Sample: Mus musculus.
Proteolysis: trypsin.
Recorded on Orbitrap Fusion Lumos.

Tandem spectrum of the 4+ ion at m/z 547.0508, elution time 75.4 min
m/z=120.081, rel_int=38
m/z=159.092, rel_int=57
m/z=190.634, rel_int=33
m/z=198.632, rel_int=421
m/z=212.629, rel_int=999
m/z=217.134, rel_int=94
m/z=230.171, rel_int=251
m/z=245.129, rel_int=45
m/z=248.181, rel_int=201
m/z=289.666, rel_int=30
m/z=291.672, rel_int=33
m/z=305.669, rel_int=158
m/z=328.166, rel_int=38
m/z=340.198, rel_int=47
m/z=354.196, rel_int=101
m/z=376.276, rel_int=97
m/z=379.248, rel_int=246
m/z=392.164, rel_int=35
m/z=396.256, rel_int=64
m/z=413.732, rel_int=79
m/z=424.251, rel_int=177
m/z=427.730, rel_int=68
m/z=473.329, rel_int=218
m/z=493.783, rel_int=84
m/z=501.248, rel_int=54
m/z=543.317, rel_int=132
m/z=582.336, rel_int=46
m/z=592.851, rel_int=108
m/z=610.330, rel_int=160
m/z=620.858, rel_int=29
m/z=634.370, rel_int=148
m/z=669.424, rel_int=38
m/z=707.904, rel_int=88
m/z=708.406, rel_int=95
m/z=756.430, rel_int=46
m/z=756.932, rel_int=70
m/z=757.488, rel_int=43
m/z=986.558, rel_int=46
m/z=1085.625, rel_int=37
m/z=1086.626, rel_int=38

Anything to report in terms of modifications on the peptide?
Yes, namely a TMT 6/10/11-plex tag on the N-terminus, carbamidomethylation on H1, oxidation on M5 and a TMT 6/10/11-plex tag on K14.

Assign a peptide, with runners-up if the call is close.
1. (tmt)-H(cam)WPFM(ox)VVNDAGRPK(tmt): 90%

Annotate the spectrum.
376.276 y1+, 473.329 y2+, 757.488 y5+, 379.248 y5++, 986.558 y7+, 493.783 y7++, 1085.625 y8+, 543.317 y8++, 592.851 y9++, 424.251 b1+, 212.629 b1++, 610.330 b2+, 305.669 b2++, 354.196 b3++, 427.730 b4++, 501.248 b5++, 669.424 y4-NH3+, 396.256 a1+, 582.336 a2+, 217.134 internal PF-CO, 245.129 internal PF, 392.164 internal PFM(ox), 120.081 Imm-F, 159.092 Imm-W, 230.171 cleaved tag, 1086.626 y8+ iso1

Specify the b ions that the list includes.
b1, b2, b3, b4 and b5.